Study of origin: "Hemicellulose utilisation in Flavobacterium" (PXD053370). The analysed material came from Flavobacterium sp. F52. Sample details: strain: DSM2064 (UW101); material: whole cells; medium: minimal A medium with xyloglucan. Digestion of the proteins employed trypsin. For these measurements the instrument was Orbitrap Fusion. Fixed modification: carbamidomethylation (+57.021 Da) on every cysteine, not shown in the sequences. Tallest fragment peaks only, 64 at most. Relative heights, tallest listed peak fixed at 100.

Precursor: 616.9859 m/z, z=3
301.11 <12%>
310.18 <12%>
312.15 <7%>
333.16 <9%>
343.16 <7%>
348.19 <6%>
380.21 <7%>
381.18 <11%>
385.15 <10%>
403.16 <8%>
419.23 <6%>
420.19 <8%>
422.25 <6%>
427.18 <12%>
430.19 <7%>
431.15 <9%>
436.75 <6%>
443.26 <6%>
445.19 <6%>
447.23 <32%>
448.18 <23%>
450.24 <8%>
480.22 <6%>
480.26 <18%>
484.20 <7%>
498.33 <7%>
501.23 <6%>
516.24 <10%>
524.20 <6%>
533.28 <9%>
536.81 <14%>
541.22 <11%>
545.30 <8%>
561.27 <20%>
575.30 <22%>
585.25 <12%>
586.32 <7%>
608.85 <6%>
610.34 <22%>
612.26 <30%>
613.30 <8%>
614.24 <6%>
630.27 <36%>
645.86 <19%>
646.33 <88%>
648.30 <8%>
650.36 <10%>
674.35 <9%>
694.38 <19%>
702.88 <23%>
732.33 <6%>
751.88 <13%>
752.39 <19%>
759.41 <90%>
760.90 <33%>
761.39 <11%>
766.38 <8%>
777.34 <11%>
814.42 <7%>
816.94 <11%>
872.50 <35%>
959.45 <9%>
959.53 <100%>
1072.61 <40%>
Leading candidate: ESLDNAFISIIAQHYK (prob. 99%)
Mods: none; Monoisotopic mass: 1847.9418 Da; Precursor error: -3.2 ppm; Backbone bonds with an ion: 12 of 15; Observed mass: 1847.936 Da
Fragment matches: 301.11 [internal DNA], 310.18 [y2], 312.15 [b3-H2O], 333.16 [internal NAF], 343.16 [internal LDN], 348.19 [internal FIS], 380.21 [y6^2], 419.23 [internal AFIS], 427.18 [b4-H2O], 430.19 [internal SLDN], 436.75 [y7^2], 445.19 [b4], 447.23 [y3], 448.18 [internal DNAF], 450.24 [internal IAQH], 480.26 [y8^2], 536.81 [y9^2], 541.22 [b5-H2O], 575.30 [y4], 610.34 [y10^2], 612.26 [b6-H2O], 630.27 [b6], 645.86 [y11^2], 646.33 [y5], 702.88 [y12^2], 751.88 [y13-NH3^2], 752.39 [y13-NH3^2+i], 759.41 [y6], 761.39 [b14-H2O^2], 777.34 [b7], 816.94 [y14^2], 872.50 [y7], 959.45 [b9-H2O], 959.53 [y8], 1072.61 [y9]